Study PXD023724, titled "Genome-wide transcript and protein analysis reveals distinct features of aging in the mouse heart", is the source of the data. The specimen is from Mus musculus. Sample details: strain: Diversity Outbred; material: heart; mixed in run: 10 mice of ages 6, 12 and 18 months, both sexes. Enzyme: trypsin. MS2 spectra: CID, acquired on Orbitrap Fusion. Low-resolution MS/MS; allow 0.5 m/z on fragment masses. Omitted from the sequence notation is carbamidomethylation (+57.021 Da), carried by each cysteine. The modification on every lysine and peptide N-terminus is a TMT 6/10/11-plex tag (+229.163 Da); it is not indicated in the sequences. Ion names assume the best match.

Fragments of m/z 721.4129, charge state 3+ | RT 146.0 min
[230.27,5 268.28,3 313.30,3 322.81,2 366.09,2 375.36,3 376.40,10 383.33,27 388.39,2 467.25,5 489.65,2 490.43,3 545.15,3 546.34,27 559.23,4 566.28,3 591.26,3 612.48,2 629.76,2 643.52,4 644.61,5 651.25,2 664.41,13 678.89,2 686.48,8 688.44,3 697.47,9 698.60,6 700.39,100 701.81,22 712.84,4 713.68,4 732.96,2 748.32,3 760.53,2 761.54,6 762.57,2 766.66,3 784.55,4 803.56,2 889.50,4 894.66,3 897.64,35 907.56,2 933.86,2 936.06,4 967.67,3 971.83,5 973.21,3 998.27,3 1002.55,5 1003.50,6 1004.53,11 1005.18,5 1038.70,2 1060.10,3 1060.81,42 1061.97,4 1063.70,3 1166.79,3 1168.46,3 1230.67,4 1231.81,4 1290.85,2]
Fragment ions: none
Assignment: not identified